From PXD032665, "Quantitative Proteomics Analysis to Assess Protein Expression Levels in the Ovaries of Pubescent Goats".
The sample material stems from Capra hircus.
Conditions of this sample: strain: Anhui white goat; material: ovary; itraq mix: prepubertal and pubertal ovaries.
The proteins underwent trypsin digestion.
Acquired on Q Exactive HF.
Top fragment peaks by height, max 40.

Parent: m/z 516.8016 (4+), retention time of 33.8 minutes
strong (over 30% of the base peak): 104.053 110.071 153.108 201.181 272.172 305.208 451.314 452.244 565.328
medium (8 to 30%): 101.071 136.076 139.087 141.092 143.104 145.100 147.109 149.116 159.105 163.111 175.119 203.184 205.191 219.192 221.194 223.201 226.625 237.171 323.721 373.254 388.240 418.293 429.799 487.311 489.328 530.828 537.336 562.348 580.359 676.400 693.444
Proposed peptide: (+304.21)-M(+15.99)IMQDK(+304.21)LEK(+304.21)
ID confidence: 99%
PTMs: an iTRAQ 8-plex tag on the N-terminus, oxidation on M1, an iTRAQ 8-plex tag on K6 and an iTRAQ 8-plex tag on K9
Calculated mass: 2063.1887 Da
Precursor neutral mass: 2063.177 Da
Residues whose order the peaks leave open: M3-K6
Fragment ions: {"b1": 452.244, "b2": 565.328, "y1": 451.314, "intact tag": 305.208, "imm. M": 104.053, "y2": 580.359, "imm. Q": 101.071, "a2": 537.336, "y3": 693.444, "y6-NH3^2+": 676.400, "y2-H2O": 562.348}